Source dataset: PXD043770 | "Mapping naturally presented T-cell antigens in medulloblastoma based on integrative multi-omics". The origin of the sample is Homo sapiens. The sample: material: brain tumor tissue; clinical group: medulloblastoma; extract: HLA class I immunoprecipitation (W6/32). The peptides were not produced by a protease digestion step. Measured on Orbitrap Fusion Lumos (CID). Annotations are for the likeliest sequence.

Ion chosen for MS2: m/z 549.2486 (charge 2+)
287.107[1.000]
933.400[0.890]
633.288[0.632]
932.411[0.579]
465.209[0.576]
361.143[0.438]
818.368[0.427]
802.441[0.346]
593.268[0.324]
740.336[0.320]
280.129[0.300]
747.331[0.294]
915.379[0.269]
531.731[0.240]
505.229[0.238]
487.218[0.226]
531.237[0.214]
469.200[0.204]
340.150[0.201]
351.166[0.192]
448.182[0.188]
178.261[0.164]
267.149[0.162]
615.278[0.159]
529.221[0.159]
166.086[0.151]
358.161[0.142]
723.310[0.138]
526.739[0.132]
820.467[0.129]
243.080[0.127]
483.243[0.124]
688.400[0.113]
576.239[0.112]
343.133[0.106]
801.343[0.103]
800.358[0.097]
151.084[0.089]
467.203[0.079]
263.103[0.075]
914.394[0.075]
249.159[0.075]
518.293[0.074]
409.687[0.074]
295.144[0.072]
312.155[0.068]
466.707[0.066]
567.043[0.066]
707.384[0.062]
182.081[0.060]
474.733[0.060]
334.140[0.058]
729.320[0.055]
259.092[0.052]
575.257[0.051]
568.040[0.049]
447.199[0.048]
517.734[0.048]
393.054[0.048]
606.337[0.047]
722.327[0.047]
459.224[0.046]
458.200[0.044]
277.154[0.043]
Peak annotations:
633.288	b5
932.411	b8
465.209	y4
818.368	b7
593.268	y5
740.336	y6
280.129	y2
747.331	b6
915.379	b8-NH3
505.229	b4
487.218	b4-H2O
340.150	b3-H2O
351.166	y3
448.182	y4-NH3
615.278	b5-H2O
166.086	y1
358.161	b3
723.310	y6-NH3
576.239	y5-NH3
801.343	b7-NH3
800.358	b7-H2O
263.103	y2-NH3
914.394	b8-H2O
334.140	y3-NH3
729.320	b6-H2O
259.092	b2
447.199	y4-H2O
Likeliest peptide: EEVFQNANF (high)
Modified residues: none | Elemental formula: C49H68N12O17 | Calculated monoisotopic mass: 1096.4825 Da | Explained intensity: 51% | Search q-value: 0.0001 | Protein's organism: Homo sapiens | Measured neutral mass: 1096.483 Da | Order not shown by the fragments: none